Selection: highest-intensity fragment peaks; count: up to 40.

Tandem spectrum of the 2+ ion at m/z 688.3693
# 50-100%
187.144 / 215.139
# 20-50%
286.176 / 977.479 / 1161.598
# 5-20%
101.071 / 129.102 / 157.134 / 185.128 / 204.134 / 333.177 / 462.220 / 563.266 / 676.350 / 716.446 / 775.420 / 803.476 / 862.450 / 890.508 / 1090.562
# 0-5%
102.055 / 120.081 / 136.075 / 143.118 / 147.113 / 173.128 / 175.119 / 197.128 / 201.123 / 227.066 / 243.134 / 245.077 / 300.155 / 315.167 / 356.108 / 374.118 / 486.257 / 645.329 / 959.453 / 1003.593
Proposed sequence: TLALDSVLTEEGK
Reliability: very high
Alternatives: none found
Mods: none | Elemental formula: C59H102N14O23 | Theoretical neutral mass: 1374.7242 Da | Share of listed intensity explained: 83% | Protein's organism: Homo sapiens | Measured neutral mass: 1374.724 Da | Residues whose order the peaks leave open: T1-L2
What each peak is: 147.113: y(1) | 204.134: y(2) | 333.177: y(3) | 462.220: y(4) | 563.266: y(5) | 676.350: y(6) | 775.420: y(7) | 862.450: y(8) | 977.479: y(9) | 1090.562: y(10) | 1161.598: y(11) | 215.139: b(2) | 286.176: b(3) | 129.102: y(1)-H2O | 315.167: y(3)-H2O | 197.128: b(2)-H2O | 187.144: a(2) | 157.134: int LA-CO | 185.128: int LA | 300.155: int ALD | 102.055: imm(E)

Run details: The sample material stems from Homo sapiens. Sample conditions: run type: fraction series; strain: Hep3B; material: cells; health: hepatocellular carcinoma; method: Q Exactive, data-dependent LC-MS/MS; fraction: fraction 2. Which fragmentation method? HCD.